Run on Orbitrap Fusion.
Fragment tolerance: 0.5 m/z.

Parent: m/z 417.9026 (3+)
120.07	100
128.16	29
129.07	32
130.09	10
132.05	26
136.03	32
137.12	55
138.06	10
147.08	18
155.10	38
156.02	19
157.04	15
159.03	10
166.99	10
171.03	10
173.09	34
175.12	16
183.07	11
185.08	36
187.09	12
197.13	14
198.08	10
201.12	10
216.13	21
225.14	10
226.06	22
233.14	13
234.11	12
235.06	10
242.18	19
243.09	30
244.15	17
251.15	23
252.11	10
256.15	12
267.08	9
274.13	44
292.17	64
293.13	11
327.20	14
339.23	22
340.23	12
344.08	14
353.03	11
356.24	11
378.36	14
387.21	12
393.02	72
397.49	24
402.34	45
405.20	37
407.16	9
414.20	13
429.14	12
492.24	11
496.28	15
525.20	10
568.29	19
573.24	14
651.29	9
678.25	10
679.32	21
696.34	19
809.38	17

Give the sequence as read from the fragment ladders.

A neutral mass of 1250.686 Da follows from the precursor at m/z 417.9026 with charge 3+.

Start at 19.018 (water plus a proton) and follow the y series from the C-terminus:
y 155.10: +136.08 = a gap (residues unknown)
y 292.17: +137.07 = H
y 405.20: +113.03 = L/I
y 568.29: +163.09 = Y
y 696.34: +128.05 = K/Q
y 809.38: +113.04 = L/I
Difference between MH+ and the last y ion: 442.31 = a gap (residues unknown)

Partial sequence: [gap 442.31]L(K/Q)YLH[gap 136.08]. L is written for L/I.

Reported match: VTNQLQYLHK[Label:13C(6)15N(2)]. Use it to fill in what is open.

Gap 442.31 -> VTNQ (442.218)
Gap 136.08 -> K[Label:13C(6)15N(2)] (136.109)
Total: 1250.686 Da calculated, 1250.686 Da from the precursor.

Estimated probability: 99%
Fragment ions: 155.10: y_1, 292.17: y_2, 405.20: y_3, 568.29: y_4, 696.34: y_5, 809.38: y_6, 201.12: b_2, 137.12: y_1-18, 274.13: y_2-18, 387.21: y_3-18, 183.07: b_2-18, 173.09: a_2, 136.03: immonium Y